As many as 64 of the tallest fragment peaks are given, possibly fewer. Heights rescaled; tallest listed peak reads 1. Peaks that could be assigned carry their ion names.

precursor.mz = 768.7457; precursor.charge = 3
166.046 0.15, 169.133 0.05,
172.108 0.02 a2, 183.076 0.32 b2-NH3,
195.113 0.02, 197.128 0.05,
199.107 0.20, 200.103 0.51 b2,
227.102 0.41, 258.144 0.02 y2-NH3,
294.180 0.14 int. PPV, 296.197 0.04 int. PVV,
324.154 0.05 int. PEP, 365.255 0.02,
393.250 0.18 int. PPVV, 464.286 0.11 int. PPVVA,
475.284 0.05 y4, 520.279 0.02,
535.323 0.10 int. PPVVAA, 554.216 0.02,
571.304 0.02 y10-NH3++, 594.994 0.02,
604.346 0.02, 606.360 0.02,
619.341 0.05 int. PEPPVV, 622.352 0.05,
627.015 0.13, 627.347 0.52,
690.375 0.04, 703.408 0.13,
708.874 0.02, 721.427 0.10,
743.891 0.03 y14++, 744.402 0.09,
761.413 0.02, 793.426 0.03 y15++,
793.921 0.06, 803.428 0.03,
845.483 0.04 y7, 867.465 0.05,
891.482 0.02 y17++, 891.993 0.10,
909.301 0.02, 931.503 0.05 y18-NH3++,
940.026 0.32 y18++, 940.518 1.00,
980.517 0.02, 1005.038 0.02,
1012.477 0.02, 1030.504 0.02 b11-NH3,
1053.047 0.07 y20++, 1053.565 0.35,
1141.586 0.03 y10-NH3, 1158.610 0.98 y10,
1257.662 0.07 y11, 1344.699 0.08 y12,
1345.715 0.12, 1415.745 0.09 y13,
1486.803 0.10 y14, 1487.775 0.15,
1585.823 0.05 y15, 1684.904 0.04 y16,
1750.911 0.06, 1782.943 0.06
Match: AQPEPPVVAASVPSEVRDSLQK
Probability: 0.99
Formula: C100H166N28O34 | Precursor error: +1.4 ppm | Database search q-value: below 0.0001 | Protein: Uncharacterized protein (SMACR_06292, A0A8S8ZWH9) | Organism: Sordaria macrospora | Order taken from the database: A1-Q2, P3-E4, P13-E15, V16-D18, S19-K22

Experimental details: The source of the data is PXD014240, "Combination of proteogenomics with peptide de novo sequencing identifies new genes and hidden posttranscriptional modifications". This sample is of Sordaria macrospora origin. Sample details: strain: R19027 (wild type); genotype: wild type; genome: PRJNA391581; material: mycelium; time: 7 days; medium: BMM liquid medium; method: trypsin digestion, pH 8. Digestion of the proteins employed trypsin.